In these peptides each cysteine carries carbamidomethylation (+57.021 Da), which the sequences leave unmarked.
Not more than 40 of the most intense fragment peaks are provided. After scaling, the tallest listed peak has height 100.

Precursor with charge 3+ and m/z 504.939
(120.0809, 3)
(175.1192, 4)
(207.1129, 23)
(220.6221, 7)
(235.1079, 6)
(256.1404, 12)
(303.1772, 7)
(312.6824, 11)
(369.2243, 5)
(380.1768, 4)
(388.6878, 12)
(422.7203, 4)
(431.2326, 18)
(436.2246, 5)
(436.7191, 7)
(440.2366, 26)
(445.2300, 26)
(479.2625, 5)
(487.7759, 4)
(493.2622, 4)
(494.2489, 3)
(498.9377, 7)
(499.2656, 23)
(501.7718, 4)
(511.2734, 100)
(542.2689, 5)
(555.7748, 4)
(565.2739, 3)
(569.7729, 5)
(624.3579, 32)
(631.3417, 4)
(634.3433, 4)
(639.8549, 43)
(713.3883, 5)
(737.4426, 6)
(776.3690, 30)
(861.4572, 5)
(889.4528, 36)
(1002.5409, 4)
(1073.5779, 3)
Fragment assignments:
175.1192: y1
303.1772: y2
440.2366: y3
220.6221: y3++
511.2734: y4
256.1404: y4++
624.3579: y5
312.6824: y5++
737.4426: y6
369.2243: y6++
639.8549: y11++
713.3883: y12++
235.1079: b2
565.2739: b5
776.3690: b7
388.6878: b7++
889.4528: b8
445.2300: b8++
1002.5409: b9
501.7718: b9++
1073.5779: b10
494.2489: y4-NH3
631.3417: y11-NH3++
380.1768: b7-NH3++
436.2246: b8-H2O++
436.7191: b8-NH3++
493.2622: b9-NH3++
207.1129: a2
861.4572: a8
498.9377: precursor-H2O+++
499.2656: precursor-NH3+++
120.0809: immonium F
Rank 1: SFSRSPNLIAHQR (99%)
Chemical formula: C65H105N23O19
Calculated monoisotopic mass: 1511.7957 Da
Measured neutral mass: 1511.795 Da

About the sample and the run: Recorded for this sample: run type: standard. MS/MS fragmentation: HCD. No biological sample was used; the peptides were synthesised.